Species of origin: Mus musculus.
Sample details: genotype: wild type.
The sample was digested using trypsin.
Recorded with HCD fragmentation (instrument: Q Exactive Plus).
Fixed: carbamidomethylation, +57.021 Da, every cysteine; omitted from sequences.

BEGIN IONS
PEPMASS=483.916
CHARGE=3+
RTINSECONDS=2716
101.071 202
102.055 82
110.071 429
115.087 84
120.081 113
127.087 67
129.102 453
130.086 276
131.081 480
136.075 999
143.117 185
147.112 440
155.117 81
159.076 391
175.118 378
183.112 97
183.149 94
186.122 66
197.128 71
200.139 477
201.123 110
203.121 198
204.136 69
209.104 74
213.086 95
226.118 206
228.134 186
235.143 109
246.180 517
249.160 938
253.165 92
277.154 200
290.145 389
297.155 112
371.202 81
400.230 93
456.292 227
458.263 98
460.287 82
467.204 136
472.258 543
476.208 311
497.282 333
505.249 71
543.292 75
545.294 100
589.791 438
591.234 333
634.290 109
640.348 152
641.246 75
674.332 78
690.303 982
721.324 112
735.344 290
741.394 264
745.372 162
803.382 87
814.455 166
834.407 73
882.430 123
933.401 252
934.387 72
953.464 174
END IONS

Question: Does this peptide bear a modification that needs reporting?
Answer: No modification to report.

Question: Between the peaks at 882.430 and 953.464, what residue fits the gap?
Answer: With a residue mass of 71.037, alanine (A) matches the gap of 71.034.

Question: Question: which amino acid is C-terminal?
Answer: Lysine (K)

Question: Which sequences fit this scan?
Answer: SALPQAHAESPDVK - very strong

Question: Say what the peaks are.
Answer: 246.18: y2, 131.08: a2, 129.10: y1-H2O, 147.11: y1, 589.79: y11^2+, 110.07: H immonium, 159.08: b2, 130.09: y1-NH3, 101.07: Q immonium, 953.46: y9, 745.37: y7, 882.43: y8, 297.16: int. PQA, 634.29: int. PQAHAE, 545.29: y5, 458.26: y4, 102.06: E immonium, 674.33: y6, 505.25: int. PQAHA